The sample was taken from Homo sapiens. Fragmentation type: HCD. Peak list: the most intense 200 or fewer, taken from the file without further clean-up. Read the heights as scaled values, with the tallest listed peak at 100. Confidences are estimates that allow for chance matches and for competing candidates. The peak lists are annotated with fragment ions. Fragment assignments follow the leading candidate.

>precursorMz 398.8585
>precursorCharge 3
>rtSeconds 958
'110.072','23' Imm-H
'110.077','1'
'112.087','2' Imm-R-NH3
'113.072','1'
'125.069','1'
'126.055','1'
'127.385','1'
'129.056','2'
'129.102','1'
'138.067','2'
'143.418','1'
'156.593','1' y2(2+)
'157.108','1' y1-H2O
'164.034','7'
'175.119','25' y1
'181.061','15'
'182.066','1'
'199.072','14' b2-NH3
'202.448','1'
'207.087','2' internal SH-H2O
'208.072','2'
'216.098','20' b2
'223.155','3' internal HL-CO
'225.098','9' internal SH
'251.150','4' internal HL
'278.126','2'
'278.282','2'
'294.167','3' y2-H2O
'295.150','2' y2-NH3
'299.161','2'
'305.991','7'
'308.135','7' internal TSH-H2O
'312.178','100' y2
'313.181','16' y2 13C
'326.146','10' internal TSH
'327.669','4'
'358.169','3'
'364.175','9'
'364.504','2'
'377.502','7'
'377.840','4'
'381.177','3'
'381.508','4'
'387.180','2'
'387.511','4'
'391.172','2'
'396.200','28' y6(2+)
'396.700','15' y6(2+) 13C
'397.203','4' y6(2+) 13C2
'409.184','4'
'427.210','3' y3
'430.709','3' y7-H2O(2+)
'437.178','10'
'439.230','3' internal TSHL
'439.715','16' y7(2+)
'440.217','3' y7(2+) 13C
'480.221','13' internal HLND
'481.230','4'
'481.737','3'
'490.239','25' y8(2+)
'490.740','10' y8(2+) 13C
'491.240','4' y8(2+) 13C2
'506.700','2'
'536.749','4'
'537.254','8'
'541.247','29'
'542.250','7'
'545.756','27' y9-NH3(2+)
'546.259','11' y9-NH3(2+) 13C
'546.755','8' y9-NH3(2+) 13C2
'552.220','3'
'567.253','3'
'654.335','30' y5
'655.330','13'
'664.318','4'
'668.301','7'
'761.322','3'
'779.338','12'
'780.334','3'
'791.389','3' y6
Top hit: SQTSHLNDHR (0.99)
PTMs: none | Monoisotopic mass: 1193.5537 Da | Precursor error: -0.1 ppm | Bonds covered: 7 of 9 | Measured neutral mass: 1193.554 Da | Order not shown by the fragments: S1-Q2, L6-N7